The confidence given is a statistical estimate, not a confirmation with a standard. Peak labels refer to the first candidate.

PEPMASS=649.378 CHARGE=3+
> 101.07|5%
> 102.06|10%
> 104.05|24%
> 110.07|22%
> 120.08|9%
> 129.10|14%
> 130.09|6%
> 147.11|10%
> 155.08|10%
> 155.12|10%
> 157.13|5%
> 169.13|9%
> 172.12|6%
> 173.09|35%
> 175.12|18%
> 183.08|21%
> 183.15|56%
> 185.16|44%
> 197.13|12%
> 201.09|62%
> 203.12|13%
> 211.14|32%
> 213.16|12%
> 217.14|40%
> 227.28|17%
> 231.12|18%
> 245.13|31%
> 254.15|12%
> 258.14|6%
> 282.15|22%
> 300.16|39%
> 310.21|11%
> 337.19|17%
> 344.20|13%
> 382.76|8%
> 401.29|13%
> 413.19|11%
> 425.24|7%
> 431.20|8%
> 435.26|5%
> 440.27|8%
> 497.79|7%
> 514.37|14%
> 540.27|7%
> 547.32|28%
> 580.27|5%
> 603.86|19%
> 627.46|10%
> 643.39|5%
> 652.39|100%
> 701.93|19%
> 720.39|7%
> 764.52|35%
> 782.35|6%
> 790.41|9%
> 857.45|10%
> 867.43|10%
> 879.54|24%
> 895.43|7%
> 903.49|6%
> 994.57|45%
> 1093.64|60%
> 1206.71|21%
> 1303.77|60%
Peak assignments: 102.06 -> a1, 104.05 -> M immonium, 110.07 -> H immonium, 169.13 -> internal VP-28, 173.09 -> a2, 175.12 -> y1, 183.08 -> b2-18, 183.15 -> internal PI-28, 185.16 -> internal IV-28, 197.13 -> internal VP, 201.09 -> b2, 203.12 -> internal VM-28, 211.14 -> internal PI, 213.16 -> internal IV, 217.14 -> internal MI-28, 231.12 -> internal VM, 245.13 -> internal MI, 282.15 -> b3-18, 300.16 -> b3, 310.21 -> internal IVP, 344.20 -> internal VMI, 382.76 -> y6(2+), 401.29 -> y3, 413.19 -> b4-18, 425.24 -> internal PIVD, 431.20 -> b4, 440.27 -> y7(2+), 497.79 -> y8(2+), 514.37 -> y4, 540.27 -> internal PIVDD, 547.32 -> y9(2+), 603.86 -> y10(2+), 627.46 -> y5, 643.39 -> y11-18(2+), 652.39 -> y11(2+), 701.93 -> y12(2+), 764.52 -> y6, 879.54 -> y7, 994.57 -> y8, 1093.64 -> y9, 1206.71 -> y10, 1303.77 -> y11
Candidates:
1. EAVMIVPIVDDHLILIR: 0.99
Modified residues: none
Theoretical neutral mass: 1945.1071 Da
Share of listed intensity explained: 85%
Order not shown by the fragments: E1-A2

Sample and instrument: Proteins were digested with trypsin. For these spectra the fragmentation method was HCD.